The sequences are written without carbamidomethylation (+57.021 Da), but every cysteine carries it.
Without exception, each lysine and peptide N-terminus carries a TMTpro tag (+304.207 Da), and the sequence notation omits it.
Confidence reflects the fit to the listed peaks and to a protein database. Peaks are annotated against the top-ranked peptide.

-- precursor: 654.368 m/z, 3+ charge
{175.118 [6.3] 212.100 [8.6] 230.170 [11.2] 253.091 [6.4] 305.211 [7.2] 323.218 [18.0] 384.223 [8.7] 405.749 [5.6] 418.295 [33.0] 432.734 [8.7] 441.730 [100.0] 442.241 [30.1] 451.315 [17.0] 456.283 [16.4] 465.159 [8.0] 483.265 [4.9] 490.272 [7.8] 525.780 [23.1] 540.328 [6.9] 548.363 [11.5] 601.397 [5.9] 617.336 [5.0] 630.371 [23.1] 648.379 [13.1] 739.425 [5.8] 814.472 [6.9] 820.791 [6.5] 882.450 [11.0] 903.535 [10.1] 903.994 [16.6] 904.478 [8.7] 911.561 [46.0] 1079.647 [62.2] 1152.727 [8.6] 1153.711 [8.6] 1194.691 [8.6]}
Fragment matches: 175.118 = y1 +R; 601.397 = y5; 911.561 = y8 +PNV; 456.283 = y8^2; 1079.647 = y10 +PA; 540.328 = y10^2; 418.295 = b1 +I; 630.371 = b3 +PD; 384.223 = b4^2 +H; 882.450 = b5 +D; 441.730 = b5^2; 525.780 = b7^2 +PA; 212.100 = internal PN; 253.091 = internal DH; 305.211 = tag ion
Putative peptide: IPDHDPAPNVTVLLR, 99%
Modifications: only the fixed ones | Theoretical neutral mass: 1960.1067 Da | Bond coverage: 7 of 14 | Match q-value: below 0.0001 | From protein: Ribosome-binding protein 1 (RRBP1, Q9P2E9) | Residues: 83-97 | Species: Homo sapiens | Neutral mass: 1960.082 Da

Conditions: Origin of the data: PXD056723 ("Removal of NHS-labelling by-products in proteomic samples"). Species listed for the study: Homo sapiens and Bos taurus. Conditions of this sample: strain: Expi293; material: cell line tryptic peptides; treatment: Tris quench. The peptides result from digestion with trypsin. Run on Orbitrap Ascend, fragmented with HCD.